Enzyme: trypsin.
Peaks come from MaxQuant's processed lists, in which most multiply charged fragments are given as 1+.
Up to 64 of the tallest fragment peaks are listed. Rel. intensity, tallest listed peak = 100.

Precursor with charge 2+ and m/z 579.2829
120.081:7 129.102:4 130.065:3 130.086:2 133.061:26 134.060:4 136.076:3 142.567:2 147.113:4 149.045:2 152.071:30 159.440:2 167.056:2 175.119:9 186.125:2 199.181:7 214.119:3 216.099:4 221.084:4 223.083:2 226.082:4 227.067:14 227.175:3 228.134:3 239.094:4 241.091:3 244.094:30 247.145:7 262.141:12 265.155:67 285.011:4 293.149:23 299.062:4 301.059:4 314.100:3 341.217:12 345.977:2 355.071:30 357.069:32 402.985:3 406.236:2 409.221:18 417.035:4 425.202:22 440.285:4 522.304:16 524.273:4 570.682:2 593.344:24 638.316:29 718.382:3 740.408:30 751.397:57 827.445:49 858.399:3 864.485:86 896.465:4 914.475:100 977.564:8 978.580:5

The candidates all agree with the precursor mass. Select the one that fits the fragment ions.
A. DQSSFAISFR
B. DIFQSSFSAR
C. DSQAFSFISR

A = DQSSFAISFR.

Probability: 0.99
Assignments: {"y8": 914.475, "y7": 827.445, "b2": 244.094, "y6": 740.408, "y5": 593.344, "y3": 409.221, "y4": 522.304, "b2-NH3": 227.067, "y1": 175.119, "F immonium": 120.081, "b2-H2O": 226.082, "y8-H2O": 896.465, "a2": 216.099, "b3-NH3": 314.100}